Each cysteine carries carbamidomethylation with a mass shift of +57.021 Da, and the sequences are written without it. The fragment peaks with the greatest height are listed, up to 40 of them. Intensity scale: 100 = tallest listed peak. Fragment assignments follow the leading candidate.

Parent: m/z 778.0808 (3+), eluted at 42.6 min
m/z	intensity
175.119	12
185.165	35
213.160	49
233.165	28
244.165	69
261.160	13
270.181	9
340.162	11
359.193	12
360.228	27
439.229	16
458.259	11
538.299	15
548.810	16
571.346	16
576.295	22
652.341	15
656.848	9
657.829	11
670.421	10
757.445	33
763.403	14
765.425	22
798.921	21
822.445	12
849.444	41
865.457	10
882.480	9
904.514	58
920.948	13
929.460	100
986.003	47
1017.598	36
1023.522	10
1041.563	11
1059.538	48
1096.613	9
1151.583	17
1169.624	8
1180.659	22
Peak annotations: y2 (244.165); y3 (359.193); y4 (458.259); y5 (571.346); y7 (757.445); y8 (904.514); y9 (1017.598); y10 (1180.659); b3 (340.162); b4 (439.229); b5 (538.299); b6 (652.341); b7 (765.425); b8 (822.445); b10 (1023.522); b11 (1151.583); b11^2 (576.295); b12^2 (657.829); internal VI-28 (185.165); internal VI (213.160); internal LF-28 (233.165); internal LF (261.160)
Peptide call: TTHVVNLGSNQYLFSVIVDPK isolated at M+1
Est. probability: 90%
Alternatives: none close
Explained intensity: 56%; Bonds covered: 15 of 20; Protein: NudC domain-containing protein 1 (NUDCD1, Q96RS6); Protein positions: 430-450; Organism: Homo sapiens; Measured neutral mass: 2331.221 Da (M+1 peak); Order not shown by the fragments: T1-H3, S9-N10, S15-V16, P20-K21

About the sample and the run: Taxonomy: Homo sapiens. Conditions of this sample: run type: fraction series; strain: Hep3B; material: cells; health: hepatocellular carcinoma; method: Q Exactive, data-dependent LC-MS/MS; fraction: fraction 16. The peptide ions were fragmented by HCD.